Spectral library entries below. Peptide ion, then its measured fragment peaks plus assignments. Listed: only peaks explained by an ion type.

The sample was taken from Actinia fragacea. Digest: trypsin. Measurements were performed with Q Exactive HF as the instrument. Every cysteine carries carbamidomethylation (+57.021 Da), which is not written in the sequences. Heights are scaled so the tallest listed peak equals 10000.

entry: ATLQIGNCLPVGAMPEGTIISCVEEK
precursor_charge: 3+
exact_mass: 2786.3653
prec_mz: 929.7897
mzs: [104.053,129.102,147.112,169.133,197.128,199.106,227.102,242.148,254.149,258.143,268.164,284.122,325.186,343.196,367.158,385.169,405.198,414.233,445.185,456.224,480.241,486.251,498.253,504.263,527.315,611.334,664.290,672.326,681.330,751.323,841.389,858.405,864.409,908.936,953.477,954.464,971.494,977.489,1078.534,1135.562,1224.634,1264.595,1295.674,1296.678,1343.640,1361.656,1426.709,1492.692,1929.930]
intensities: [1832,566,532,876,980,1287,1617,858,2581,391,1006,1087,1626,489,1316,1063,380,1416,367,609,728,651,773,382,1171,401,1270,881,4153,4175,468,1677,3528,893,742,912,2874,1342,844,2698,429,988,507,689,877,10000,393,624,348]
label: ["imm. M","y1-H2O","y1","int. PV-CO","int. PV","int. PE-CO","int. PE","int. LQ","int. PVG","y2-H2O","b3-H2O","int. PEG","int. PVGA","int. TLQ","y6-H2O++","int. PEGT","y3","b4","int. IGNC","int. PVGAM","y8-H2O++","y4-H2O","int. PEGTI","y4","b5","int. PEGTII","y5","y12-H2O++","y12++","y6","b8-NH3","b8","y7","y17++","b9-H2O","b9-NH3","b9","y8","y9","y10","b12","y11","b13","b13 isotope","y12-H2O","y12","b14","y13","y18"]
Chance of being right: 90%

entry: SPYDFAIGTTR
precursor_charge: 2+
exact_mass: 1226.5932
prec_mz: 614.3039
mzs: [120.080,136.075,157.096,175.118,185.091,330.143,348.154,376.147,434.233,463.179,547.317,570.784,618.352,765.421,880.447,1043.509]
intensities: [4588,10000,7076,3266,5361,1082,1432,2894,4510,2573,4717,1820,5859,7932,9268,7873]
label: ["imm. F","imm. Y","a2","y1","b2","b3-H2O","b3","int. PYD","y4","b4","y5","y10++","y6","y7","y8","y9"]
Chance of being right: 99%

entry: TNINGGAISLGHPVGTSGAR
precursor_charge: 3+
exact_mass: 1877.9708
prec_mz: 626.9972
mzs: [110.071,129.065,159.076,172.071,173.128,175.118,188.102,195.087,198.086,199.070,200.138,201.122,216.097,228.133,229.092,254.149,300.129,329.181,395.202,441.232,526.283,548.276,569.799,647.345,661.859,690.371,718.880,744.396,767.390,775.901,832.444,832.945,881.454,938.475,1051.560,1138.591,1251.680]
intensities: [1432,1137,446,721,392,674,529,452,514,703,737,586,10000,571,704,715,1675,1115,543,602,475,1249,1897,489,745,1151,2996,9478,957,3254,939,1064,1487,3462,1097,2747,473]
label: ["imm. H","int. GA","int. GT","int. NG","int. IS-CO","y1","a2","int. GH","b2-H2O","b2-NH3","int. NI-CO","int. IS","b2","int. NI","int. NGG","int. PVG","int. NGGA","b3","int. SLGH","y9++","y11++","y6","y12++","y7","y14++","y15++","y16++","y8","y17-NH3++","y17++","y18++","y18++ isotope","y9","y10","y11","y12","y13"]
Chance of being right: 99%

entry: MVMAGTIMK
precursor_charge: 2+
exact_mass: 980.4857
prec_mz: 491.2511
mzs: [104.053,129.102,130.086,147.112,203.120,231.115,278.152,361.152,391.235,549.305,620.340,751.379,850.446]
intensities: [5483,5142,1227,2408,10000,2583,1414,1098,754,1133,2189,4539,740]
label: ["imm. M","y1-H2O","y1-NH3","y1","a2","b2","y2","int. MAGT","y3","y5","y6","y7","y8"]
Chance of being right: 99%